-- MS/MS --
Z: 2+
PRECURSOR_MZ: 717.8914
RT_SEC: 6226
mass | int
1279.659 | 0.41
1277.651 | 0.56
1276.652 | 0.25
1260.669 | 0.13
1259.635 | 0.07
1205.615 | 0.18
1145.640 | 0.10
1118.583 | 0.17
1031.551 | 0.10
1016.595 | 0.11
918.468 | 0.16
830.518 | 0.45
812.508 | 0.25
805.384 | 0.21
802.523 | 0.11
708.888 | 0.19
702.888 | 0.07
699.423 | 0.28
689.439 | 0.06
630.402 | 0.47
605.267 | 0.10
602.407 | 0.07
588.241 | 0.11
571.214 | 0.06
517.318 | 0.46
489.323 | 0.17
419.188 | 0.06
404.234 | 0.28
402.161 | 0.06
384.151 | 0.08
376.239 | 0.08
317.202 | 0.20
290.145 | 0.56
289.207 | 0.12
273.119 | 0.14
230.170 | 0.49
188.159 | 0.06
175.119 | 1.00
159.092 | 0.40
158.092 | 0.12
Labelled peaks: 175.119 y1 +R | 290.145 y2 +D | 419.188 y3 +E | 605.267 y4 +W | 805.384 y6 +SL | 918.468 y7 +L | 1031.551 y8 +L | 1118.583 y9 +S | 317.202 b1 +(tmt)-S | 404.234 b2 +S | 517.318 b3 +L | 630.402 b4 +L | 830.518 b6 +SL | 1016.595 b7 +W | 1145.640 b8 +E | 1260.669 b9 +D | 158.092 y1-NH3 | 273.119 y2-NH3 | 402.161 y3-NH3 | 588.241 y4-NH3 | 699.423 b5-H2O | 812.508 b6-H2O | 289.207 a1 | 376.239 a2 | 489.323 a3 | 602.407 a4 | 802.523 a6 | 708.888 precursor-H2O++ | 159.092 immonium W | 230.170 intact tag
Call: (tmt)-SSLLSLWEDR [almost certain, 99%]
Modifications: a TMT 6/10/11-plex tag on the N-terminus
Molecular formula: C61[13C]4H104N15[15N]O20
Share of listed intensity explained: 80%
Bond coverage: 8 of 9
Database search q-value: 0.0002
Source protein: Spectrin alpha chain (alpha-Spec, P13395)

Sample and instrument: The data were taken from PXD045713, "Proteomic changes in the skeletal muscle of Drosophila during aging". Origin (species): Drosophila melanogaster. Sample details: run type: fraction series; strain: w1118; material: thorax (skeletal muscle), male; mixed conditions: age 1 week and 8 weeks; fraction: 5. The digesting enzyme was trypsin. Fragmentation by HCD; spectra measured on Orbitrap Fusion.